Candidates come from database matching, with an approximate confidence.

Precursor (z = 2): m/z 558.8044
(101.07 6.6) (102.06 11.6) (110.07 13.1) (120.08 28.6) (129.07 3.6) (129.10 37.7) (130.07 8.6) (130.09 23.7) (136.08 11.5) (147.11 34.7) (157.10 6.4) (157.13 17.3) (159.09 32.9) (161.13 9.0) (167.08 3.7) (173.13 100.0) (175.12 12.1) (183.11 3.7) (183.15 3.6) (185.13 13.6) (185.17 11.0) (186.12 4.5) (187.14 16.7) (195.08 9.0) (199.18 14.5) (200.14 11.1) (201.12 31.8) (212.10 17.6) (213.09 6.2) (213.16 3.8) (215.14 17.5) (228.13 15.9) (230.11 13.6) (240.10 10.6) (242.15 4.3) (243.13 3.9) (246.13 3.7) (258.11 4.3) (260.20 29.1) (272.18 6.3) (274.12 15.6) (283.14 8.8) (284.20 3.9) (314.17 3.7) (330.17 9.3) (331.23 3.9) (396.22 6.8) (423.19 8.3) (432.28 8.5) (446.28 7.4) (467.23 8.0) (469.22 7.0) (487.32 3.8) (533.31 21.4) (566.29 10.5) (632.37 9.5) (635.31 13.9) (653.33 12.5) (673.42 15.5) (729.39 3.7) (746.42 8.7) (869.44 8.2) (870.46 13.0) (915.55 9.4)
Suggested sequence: QELNVSWLK (99%)
Molecular formula: C51H81N13O15 | Monoisotopic mass: 1115.5975 Da | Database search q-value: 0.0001 | Protein match: choline-phosphate cytidylyltransferase (NCU03880, Q7RXH0) | Taxon: Neurospora crassa
Ions assigned: 101.07 = a1, 102.06 = E immonium, 129.10 = y1-H2O, 130.09 = y1-NH3, 147.11 = y1, 159.09 = W immonium, 230.11 = a2, 240.10 = b2-H2O, 258.11 = b2, 260.20 = y2, 446.28 = y3, 467.23 = b4-H2O, 533.31 = y4, 566.29 = b5-H2O, 632.37 = y5, 653.33 = b6-H2O, 729.39 = y6-NH3, 746.42 = y6

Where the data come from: Source organism: Neurospora crassa. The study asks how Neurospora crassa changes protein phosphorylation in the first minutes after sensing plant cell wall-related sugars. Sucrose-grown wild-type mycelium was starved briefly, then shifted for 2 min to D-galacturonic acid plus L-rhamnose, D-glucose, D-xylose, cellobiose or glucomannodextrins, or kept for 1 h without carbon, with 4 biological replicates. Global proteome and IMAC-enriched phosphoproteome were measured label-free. Sample details: strain: FGSC 2489; genotype: wild type; medium: Vogel's salts, pre-grown on 2% sucrose; treatment: D-xylose; dose: 2 mM; time: 2 minute. The digest was prepared with trypsin. The data come from Q Exactive.